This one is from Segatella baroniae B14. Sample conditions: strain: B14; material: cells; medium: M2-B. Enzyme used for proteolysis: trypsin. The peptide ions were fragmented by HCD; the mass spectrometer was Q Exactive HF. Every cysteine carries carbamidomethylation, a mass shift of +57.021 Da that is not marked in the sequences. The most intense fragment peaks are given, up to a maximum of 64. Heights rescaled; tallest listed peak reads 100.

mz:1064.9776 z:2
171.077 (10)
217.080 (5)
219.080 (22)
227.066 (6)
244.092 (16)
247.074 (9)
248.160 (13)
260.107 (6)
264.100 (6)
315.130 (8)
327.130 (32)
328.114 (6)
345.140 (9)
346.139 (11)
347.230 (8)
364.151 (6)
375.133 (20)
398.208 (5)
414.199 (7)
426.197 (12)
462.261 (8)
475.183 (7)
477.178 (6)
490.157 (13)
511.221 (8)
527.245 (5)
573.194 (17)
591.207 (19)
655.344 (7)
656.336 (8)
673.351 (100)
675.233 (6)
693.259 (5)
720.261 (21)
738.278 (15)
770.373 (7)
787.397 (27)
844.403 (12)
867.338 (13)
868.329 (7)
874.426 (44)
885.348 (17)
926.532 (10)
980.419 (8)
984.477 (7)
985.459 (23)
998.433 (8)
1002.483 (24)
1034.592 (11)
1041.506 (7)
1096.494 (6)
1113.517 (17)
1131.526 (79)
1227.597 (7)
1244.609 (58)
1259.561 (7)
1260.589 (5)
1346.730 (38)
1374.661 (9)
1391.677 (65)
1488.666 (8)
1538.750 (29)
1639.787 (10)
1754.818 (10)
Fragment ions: 248.160 y2 +TK, 347.230 y3 +V, 462.261 y4 +D, 673.351 y6 +PN, 787.397 y7 +N, 874.426 y8 +S, 1002.483 y9 +Q, 1131.526 y10 +E, 1244.609 y11 +I, 1391.677 y12 +F, 1538.750 y13 +F, 1639.787 y14 +T, 1754.818 y15 +D, 247.074 b2 +DM, 375.133 b3 +Q, 490.157 b4 +D, 591.207 b5 +T, 738.278 b6 +F, 885.348 b7 +F, 998.433 b8 +I, 655.344 y6-H2O, 770.373 y7-NH3, 984.477 y9-H2O, 985.459 y9-NH3, 1113.517 y10-H2O, 1227.597 y11-NH3, 1374.661 y12-NH3, 573.194 b5-H2O, 720.261 b6-H2O, 867.338 b7-H2O, 980.419 b8-H2O, 219.080 a2, 217.080 internal DT, 244.092 internal QD, 260.107 internal MQ, 327.130 internal PND, 345.140 internal QDT, 346.139 internal DTF-H2O, 364.151 internal DTF, 426.197 internal PNDV, 511.221 internal DTFF, 527.245 internal PNDVT
Putative peptide: DMQDTFFIEQSNPNDVTK, probability 99%
Modifications: none | Chemical formula: C91H137N23O34S | Theoretical neutral mass: 2127.9419 Da | Mass error: -0.6 ppm | Share of listed intensity explained: 82% | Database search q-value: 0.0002 | Source protein: Phenylalanine--tRNA ligase alpha subunit (pheS, D8DZF9) | Position in protein: 149-166 | Organism: Segatella baroniae | Neutral mass: 2127.941 Da